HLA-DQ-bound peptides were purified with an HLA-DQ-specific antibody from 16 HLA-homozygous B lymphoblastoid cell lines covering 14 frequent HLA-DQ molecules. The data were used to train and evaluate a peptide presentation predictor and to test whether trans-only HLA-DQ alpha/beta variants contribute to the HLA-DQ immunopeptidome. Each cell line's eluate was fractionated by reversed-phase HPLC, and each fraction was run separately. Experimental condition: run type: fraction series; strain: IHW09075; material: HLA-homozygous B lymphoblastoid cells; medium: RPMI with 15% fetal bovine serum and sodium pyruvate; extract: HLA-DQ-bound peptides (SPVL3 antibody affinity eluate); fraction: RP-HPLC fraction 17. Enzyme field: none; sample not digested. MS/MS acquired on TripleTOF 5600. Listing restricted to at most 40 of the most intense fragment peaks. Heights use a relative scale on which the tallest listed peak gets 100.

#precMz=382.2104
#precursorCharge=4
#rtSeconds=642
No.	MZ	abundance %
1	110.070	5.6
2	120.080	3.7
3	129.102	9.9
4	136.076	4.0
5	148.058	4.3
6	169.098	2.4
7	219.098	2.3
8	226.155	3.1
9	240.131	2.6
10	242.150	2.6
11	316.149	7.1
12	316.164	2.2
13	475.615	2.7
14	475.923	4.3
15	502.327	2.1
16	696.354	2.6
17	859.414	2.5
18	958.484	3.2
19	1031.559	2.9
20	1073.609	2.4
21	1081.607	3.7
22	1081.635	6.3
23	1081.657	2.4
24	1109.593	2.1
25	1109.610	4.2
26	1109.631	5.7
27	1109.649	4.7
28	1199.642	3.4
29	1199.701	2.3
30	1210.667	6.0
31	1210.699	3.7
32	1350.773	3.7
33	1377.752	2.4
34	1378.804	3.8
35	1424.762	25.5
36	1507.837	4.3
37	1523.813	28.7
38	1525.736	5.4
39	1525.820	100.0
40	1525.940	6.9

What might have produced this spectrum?
TPKIQVYSRHPAE
Estimated confidence: confident, 99%
Close rivals: none found

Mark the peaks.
[(110.070, "imm(H)"), (136.076, "imm(Y)"), (148.058, "y1+"), (219.098, "y2+"), (316.149, "y3+"), (696.354, "y6+"), (859.414, "y7+"), (958.484, "y8+"), (1073.609, "b9+"), (1199.642, "y10+"), (1210.667, "b10+"), (1350.773, "a12+"), (1378.804, "b12+"), (1424.762, "y12+"), (1525.820, "precursor+")]